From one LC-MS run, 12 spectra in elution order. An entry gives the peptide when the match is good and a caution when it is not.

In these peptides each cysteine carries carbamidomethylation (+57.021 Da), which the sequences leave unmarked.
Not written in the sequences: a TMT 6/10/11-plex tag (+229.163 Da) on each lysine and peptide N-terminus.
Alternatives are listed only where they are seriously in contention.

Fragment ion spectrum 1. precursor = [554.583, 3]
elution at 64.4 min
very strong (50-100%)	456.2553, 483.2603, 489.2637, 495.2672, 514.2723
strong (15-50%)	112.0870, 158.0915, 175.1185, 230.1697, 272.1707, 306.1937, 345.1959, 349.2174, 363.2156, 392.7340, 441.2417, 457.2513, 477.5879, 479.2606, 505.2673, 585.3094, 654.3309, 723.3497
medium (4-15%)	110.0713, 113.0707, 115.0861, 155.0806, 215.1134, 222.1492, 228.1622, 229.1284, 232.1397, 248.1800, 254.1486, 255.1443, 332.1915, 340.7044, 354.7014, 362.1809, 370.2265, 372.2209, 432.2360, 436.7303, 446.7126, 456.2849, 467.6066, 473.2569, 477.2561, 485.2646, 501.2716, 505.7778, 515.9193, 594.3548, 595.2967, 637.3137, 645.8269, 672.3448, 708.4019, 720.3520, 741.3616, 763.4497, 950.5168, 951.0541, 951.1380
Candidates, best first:
1) GRVS(ph)NS(ph)SAGPQGR (confidence 80%)
2) GRVS(ph)NSS(ph)AGPQGR (confidence 15%)
The doubt is over which residue is modified.
Fragment matches, taking the likeliest candidate: 112.09 immonium R-NH3, 158.09 y1-NH3, 175.12 y1, 215.11 y2-NH3, 222.15 b2++, 229.13 y4++, 230.17 intact tag, 232.14 y2, 306.19 b4-H3PO4++, 363.22 b5-H3PO4++, 446.71 b6-H3PO4++, 457.25 y4, 514.27 y5, 585.31 y6, 654.33 y7-H2O, 672.34 y7, 741.36 y8-H3PO4

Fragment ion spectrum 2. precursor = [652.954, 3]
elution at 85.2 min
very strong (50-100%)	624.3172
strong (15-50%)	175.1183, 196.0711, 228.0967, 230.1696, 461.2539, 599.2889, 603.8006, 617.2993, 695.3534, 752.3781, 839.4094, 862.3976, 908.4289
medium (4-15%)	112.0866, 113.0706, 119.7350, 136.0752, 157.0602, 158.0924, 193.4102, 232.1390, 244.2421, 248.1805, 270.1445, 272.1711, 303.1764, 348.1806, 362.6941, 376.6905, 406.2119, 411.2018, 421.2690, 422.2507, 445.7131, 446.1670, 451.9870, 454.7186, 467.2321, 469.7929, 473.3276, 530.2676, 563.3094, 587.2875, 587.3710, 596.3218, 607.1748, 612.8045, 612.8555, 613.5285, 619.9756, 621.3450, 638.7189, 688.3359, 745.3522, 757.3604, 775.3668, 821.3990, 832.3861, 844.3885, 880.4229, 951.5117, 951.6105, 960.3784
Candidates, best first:
1) GSSYAGSSASSASSAS(ph)QR (confidence 85%)
2) GSSYAGSSASSASS(ph)ASQR (confidence 10%)
The doubt is over which residue is modified.
Fragment matches, taking the likeliest candidate: 112.09 immonium R-NH3, 136.08 immonium Y, 158.09 y1-NH3, 175.12 y1, 230.17 intact tag, 303.18 y2, 461.25 b3, 530.27 y5-H3PO4, 596.32 a4, 617.30 y6-H3PO4, 624.32 b4, 688.34 y7-H3PO4, 695.35 b5, 752.38 b6, 775.37 y8-H3PO4, 821.40 b7-H2O, 839.41 b7, 862.40 y9-H3PO4, 908.43 b8-H2O, 960.38 y9

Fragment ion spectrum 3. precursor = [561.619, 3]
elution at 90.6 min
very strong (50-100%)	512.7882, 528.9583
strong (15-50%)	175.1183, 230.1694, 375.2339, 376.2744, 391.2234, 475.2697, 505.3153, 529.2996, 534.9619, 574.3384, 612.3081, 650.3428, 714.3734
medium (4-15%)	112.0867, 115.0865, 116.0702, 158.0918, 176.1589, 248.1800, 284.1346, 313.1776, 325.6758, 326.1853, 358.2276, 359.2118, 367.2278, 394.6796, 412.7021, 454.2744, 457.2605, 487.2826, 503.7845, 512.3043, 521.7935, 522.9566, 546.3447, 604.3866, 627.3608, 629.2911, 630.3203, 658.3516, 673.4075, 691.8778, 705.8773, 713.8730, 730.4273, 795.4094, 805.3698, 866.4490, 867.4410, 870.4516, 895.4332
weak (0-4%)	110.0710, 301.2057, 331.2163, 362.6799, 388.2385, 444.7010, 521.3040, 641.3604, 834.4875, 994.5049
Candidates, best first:
1) ASSVVGSRPAS(ph)AER (confidence 85%)
2) ASSVVGS(ph)RPASAER (confidence 15%)
The doubt is over which residue is modified.
Fragment matches, taking the likeliest candidate: 112.09 immonium R-NH3, 158.09 y1-NH3, 175.12 y1, 230.17 intact tag, 301.21 b1, 388.24 b2, 457.26 b3-H2O, 475.27 b3, 487.28 b8++, 528.96 prec-H3PO4+++, 546.34 a4, 574.34 b4, 612.31 y6-H3PO4, 641.36 b12-H3PO4++, 673.41 b5, 705.88 b13-H3PO4++, 730.43 b6

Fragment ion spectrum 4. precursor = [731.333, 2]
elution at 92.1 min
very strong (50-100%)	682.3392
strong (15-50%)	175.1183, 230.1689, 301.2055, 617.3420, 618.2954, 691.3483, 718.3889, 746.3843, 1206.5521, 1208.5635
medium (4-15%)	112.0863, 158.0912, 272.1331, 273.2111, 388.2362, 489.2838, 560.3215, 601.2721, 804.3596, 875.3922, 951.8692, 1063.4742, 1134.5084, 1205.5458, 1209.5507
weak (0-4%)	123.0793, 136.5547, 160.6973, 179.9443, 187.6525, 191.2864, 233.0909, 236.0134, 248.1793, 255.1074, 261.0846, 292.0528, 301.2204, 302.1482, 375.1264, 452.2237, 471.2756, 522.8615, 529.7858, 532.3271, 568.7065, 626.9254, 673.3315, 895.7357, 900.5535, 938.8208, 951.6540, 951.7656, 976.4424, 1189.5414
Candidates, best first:
1) ASTAGEPS(ph)YNR (confidence 99%)
Fragment matches: 112.09 immonium R-NH3, 158.09 y1-NH3, 175.12 y1, 230.17 intact tag, 272.13 y2-NH3, 273.21 a1, 301.21 b1, 388.24 b2, 452.22 y3, 471.28 b3-H2O, 489.28 b3, 532.33 a4, 560.32 b4, 617.34 b5, 618.30 y5-H3PO4, 682.34 prec-H3PO4++, 718.39 a6, 746.38 b6, 804.36 y7-H3PO4, 875.39 y8-H3PO4, 976.44 y9-H3PO4, 1063.47 y10-H3PO4

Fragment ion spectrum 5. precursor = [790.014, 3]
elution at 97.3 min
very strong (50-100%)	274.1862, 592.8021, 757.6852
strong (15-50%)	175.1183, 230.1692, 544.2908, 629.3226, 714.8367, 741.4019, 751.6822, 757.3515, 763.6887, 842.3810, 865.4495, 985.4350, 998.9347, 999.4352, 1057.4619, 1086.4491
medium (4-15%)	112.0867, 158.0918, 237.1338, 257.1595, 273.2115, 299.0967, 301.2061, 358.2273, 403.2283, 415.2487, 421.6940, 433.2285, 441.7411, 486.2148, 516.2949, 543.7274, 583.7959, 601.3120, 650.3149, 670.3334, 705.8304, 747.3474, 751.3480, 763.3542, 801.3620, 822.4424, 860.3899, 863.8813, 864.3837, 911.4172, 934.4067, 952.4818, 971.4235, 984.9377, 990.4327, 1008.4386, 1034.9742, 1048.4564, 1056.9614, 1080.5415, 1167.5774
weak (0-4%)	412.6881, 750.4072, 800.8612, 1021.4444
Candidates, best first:
1) AGGEGS(ph)GDEDSGASPRPEEVR (confidence 99%)
Fragment matches: 112.09 immonium R-NH3, 158.09 y1-NH3, 175.12 y1, 230.17 intact tag, 257.16 y2-NH3, 273.21 a1, 274.19 y2, 301.21 b1, 358.23 b2, 403.23 y3, 415.25 b3, 433.23 y7-NH3++, 441.74 y7++, 516.29 a4, 544.29 b4, 583.80 y11-H2O++, 592.80 y11++, 601.31 b5, 629.32 y5, 650.31 y12++, 670.33 b6-H3PO4, 705.83 y13-H2O++, 714.84 y13++, 757.35 prec-H3PO4+++, 757.69 prec-H3PO4+++ iso1, 800.86 y15++, 801.36 y15++ iso1, 842.38 b8-H3PO4, 863.88 y17-H3PO4++, 864.38 y17-H3PO4++ iso1, 865.45 y7-NH3, 934.41 b18-H3PO4++, 952.48 y8-NH3, 971.42 b9-H3PO4, 998.93 b19-H3PO4++, 999.44 b19-H3PO4++ iso1, 1080.54 y10-NH3, 1086.45 b10-H3PO4, 1167.58 y11-NH3

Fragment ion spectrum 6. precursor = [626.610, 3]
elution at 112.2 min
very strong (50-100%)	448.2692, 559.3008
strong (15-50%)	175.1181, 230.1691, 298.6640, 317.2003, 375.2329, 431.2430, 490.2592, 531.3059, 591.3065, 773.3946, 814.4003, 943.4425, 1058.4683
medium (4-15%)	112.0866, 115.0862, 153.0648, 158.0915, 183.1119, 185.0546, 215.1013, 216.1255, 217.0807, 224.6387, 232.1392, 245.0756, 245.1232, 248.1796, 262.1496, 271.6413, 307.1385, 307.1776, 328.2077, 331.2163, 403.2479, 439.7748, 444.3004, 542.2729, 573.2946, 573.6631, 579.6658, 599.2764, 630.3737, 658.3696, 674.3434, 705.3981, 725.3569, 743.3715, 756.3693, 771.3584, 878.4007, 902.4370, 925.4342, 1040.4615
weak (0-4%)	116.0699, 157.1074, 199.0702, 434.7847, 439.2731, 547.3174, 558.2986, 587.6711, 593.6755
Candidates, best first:
1) SNQVDEAS(ph)M(ox)TDLSR (confidence 95%)
Fragment matches: 112.09 immonium R-NH3, 157.11 y1-H2O, 158.09 y1-NH3, 175.12 y1, 199.07 int TD-H2O, 215.10 int VD, 217.08 int TD, 230.17 intact tag, 245.08 int DE, 245.12 y2-NH3, 262.15 y2, 317.20 b1, 375.23 y3, 403.25 a2, 431.24 b2, 490.26 y4, 531.31 a3, 542.27 b3-NH3, 559.30 b3, 573.29 y5-H2O, 591.31 y5, 630.37 a4, 658.37 b4, 674.34 y6-CH4SO, 756.37 b5-NH3, 773.39 b5, 878.40 y8-H3PO4, 902.44 b6

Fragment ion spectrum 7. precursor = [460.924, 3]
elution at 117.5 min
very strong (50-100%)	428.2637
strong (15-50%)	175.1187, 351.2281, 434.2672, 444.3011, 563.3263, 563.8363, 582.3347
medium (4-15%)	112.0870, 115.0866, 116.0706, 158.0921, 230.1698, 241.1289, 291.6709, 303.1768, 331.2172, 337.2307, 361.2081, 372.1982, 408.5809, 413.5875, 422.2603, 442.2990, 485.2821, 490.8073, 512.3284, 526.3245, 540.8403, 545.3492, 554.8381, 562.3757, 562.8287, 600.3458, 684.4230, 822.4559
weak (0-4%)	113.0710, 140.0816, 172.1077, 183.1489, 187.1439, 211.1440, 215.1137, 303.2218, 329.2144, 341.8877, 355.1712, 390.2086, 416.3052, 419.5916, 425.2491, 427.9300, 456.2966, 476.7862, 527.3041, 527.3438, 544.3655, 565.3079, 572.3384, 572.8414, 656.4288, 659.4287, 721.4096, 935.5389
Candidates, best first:
1) TLTRPLS(ph)AGR (confidence 99%)
Fragment matches: 112.09 immonium R-NH3, 158.09 y1-NH3, 175.12 y1, 183.15 int PL-CO, 211.14 int PL, 215.11 y2-NH3, 230.17 intact tag, 291.67 y6-H3PO4++, 303.18 y3, 303.22 a1, 331.22 b1, 351.23 b4++, 372.20 y4-H3PO4, 416.31 a2, 428.26 prec-H3PO4+++, 444.30 b2, 456.30 b6++, 476.79 y9-H3PO4++, 485.28 y5-H3PO4, 490.81 b7-H3PO4++, 526.32 b8-H3PO4++, 545.35 b3, 554.84 b9-H3PO4++, 582.33 y6-H3PO4, 684.42 b4-NH3

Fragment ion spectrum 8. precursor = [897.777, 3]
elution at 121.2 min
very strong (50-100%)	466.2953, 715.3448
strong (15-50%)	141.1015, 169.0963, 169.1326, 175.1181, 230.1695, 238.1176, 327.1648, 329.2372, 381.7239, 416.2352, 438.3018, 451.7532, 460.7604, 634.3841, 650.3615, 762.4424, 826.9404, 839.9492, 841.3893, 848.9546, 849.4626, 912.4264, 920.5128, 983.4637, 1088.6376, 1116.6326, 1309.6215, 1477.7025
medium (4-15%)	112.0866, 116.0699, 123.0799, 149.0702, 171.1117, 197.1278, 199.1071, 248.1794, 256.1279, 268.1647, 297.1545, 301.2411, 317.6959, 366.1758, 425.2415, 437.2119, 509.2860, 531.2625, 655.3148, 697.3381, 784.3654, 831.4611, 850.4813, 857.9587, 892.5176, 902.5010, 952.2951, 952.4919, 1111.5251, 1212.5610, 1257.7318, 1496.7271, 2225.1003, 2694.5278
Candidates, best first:
1) VHPAQSAPVPAPTGAAAGS(ph)PSGGGGQR (confidence 99%)
Fragment matches: 112.09 immonium R-NH3, 141.10 int PA-CO, 169.10 int PA, 169.13 int PV-CO, 171.11 int PT-CO, 175.12 y1, 197.13 int PV, 199.11 int PT, 230.17 intact tag, 238.12 int SAP-H2O, 256.13 int SAP, 268.16 int APV, 297.15 int PAQ, 301.24 a1, 317.70 b4++, 327.16 int APTG, 329.24 b1, 381.72 b5++, 416.24 b6-H2O++, 425.24 b6++, 438.30 a2, 451.75 b7-H2O++, 460.76 b7++, 466.30 b2, 509.29 b8++, 531.26 y6, 634.38 b4, 655.31 y16-H3PO4++, 697.34 y8-H2O, 715.34 y8, 762.44 b5, 784.37 y9-H3PO4, 831.46 b6-H2O, 841.39 y10-H3PO4, 892.52 a7, 902.50 b7-H2O, 912.43 y11-H3PO4, 920.51 b7, 983.46 y12-H3PO4, 1088.64 a9, 1111.53 y14-H3PO4, 1116.63 b9, 1212.56 y15-H3PO4, 1309.62 y16-H3PO4, 1477.70 y18-H3PO4

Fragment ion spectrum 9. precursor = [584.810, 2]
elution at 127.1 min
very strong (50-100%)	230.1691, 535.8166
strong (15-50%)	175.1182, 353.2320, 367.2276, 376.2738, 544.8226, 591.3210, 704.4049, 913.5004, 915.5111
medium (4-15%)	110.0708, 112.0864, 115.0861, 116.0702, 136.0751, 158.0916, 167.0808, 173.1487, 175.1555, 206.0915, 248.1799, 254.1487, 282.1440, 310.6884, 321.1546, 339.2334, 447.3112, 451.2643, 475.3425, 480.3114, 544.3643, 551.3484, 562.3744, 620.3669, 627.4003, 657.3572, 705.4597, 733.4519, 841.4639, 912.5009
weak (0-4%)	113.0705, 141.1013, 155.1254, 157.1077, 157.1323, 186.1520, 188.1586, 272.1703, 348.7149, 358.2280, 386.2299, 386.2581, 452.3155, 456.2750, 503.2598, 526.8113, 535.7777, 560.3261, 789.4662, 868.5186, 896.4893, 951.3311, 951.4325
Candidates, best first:
1) HLAS(ph)LYR (confidence 99%)
Fragment matches: 110.07 immonium H, 112.09 immonium R-NH3, 136.08 immonium Y, 157.11 y1-H2O, 158.09 y1-NH3, 175.12 y1, 230.17 intact tag, 310.69 b4-H3PO4++, 321.15 y2-NH3, 339.23 a1, 367.23 b1, 451.26 y3, 452.32 a2, 480.31 b2, 535.82 prec-H3PO4++, 551.35 b3, 591.32 y5-H3PO4, 620.37 b4-H3PO4, 704.40 y6-H3PO4, 733.45 b5-H3PO4

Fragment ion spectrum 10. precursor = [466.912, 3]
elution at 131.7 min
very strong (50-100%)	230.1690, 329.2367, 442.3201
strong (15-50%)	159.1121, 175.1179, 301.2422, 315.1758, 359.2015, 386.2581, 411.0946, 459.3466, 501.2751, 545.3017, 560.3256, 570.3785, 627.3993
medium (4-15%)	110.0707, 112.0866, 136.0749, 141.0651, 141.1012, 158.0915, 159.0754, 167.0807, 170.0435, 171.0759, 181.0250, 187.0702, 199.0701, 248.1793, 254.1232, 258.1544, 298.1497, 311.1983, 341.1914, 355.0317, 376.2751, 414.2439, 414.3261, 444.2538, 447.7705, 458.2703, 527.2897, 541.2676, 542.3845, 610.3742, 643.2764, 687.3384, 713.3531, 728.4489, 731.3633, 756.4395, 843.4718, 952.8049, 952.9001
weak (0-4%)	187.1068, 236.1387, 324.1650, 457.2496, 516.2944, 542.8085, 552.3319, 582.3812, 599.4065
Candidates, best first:
1) VLQGESVTT(ph)R (confidence 90%)
2) VLQGESVT(ph)TR (confidence 5%)
The doubt is over which residue is modified.
Fragment matches, taking the likeliest candidate: 112.09 immonium R-NH3, 158.09 y1-NH3, 159.08 int GE-CO, 159.11 int SV-CO, 175.12 y1, 187.07 int GE, 187.11 int SV, 230.17 intact tag, 258.15 y2-H3PO4, 301.24 a1, 329.24 b1, 359.20 y3-H3PO4, 414.33 a2, 442.32 b2, 458.27 y4-H3PO4, 542.38 a3, 545.30 y5-H3PO4, 570.38 b3, 599.41 a4, 610.37 b4-NH3, 627.40 b4, 643.28 y5, 728.45 a5, 731.36 y7-H3PO4, 756.44 b5, 843.47 b6

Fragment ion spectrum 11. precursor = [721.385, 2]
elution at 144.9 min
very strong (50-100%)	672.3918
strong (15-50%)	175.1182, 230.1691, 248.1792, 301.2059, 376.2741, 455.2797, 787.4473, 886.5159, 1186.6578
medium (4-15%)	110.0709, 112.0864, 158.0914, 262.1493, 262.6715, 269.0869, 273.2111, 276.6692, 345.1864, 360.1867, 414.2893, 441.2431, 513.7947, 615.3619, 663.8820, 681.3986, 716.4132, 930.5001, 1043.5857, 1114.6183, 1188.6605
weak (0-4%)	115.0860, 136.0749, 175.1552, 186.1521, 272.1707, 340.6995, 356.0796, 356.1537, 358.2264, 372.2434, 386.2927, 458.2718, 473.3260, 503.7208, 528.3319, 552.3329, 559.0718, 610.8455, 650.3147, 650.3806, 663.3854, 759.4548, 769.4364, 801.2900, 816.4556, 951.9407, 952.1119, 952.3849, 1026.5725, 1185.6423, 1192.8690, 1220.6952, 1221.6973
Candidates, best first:
1) AINSTAVLT(ph)SR (confidence 85%)
2) AINSTAVLTS(ph)R (confidence 10%)
The doubt is over which residue is modified.
Fragment matches, taking the likeliest candidate: 112.09 immonium R-NH3, 158.09 y1-NH3, 175.12 y1, 230.17 intact tag, 262.15 y2, 273.21 a1, 301.21 b1, 345.19 y3-H3PO4, 386.29 a2, 414.29 b2, 458.27 y4-H3PO4, 528.33 b3, 615.36 b4, 672.39 prec-H3PO4++, 716.41 b5, 759.45 a6, 769.44 b6-H2O, 787.45 b6, 816.46 y8-H3PO4, 886.52 b7, 930.50 y9-H3PO4, 1043.59 y10-H3PO4

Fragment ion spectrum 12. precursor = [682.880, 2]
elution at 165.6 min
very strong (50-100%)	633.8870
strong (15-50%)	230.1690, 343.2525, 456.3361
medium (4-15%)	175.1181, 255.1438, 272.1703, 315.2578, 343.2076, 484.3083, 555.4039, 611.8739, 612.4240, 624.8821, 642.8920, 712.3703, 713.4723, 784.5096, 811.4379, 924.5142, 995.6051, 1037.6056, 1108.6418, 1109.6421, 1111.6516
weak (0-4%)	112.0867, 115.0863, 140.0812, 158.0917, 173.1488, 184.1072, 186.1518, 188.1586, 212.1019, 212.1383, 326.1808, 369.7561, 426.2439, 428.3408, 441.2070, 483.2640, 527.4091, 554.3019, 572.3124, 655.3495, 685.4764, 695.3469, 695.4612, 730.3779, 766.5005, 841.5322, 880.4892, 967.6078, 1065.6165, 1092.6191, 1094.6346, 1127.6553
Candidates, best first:
1) LLVGTAGT(ph)APR (confidence 99%)
Fragment matches: 112.09 immonium R-NH3, 158.09 y1-NH3, 175.12 y1, 230.17 intact tag, 255.14 y2-NH3, 272.17 y2, 315.26 a1, 326.18 y3-NH3, 343.21 y3, 343.25 b1, 426.24 y4-H3PO4, 428.34 a2, 456.34 b2, 483.26 y5-H3PO4, 527.41 a3, 554.30 y6-H3PO4, 555.40 b3, 612.42 b4, 633.89 prec-H3PO4++, 655.35 y7-H3PO4, 685.48 a5, 695.46 b5-H2O, 712.37 y8-H3PO4, 713.47 b5, 766.50 b6-H2O, 784.51 b6, 811.44 y9-H3PO4, 841.53 b7, 924.51 y10-H3PO4, 995.61 b9-H3PO4

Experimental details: Sample from Chlamydomonas reinhardtii. Experimental condition: method: TMT 6-plex, Q Exactive Plus. The digest was prepared with trypsin. How were the ions fragmented? By HCD.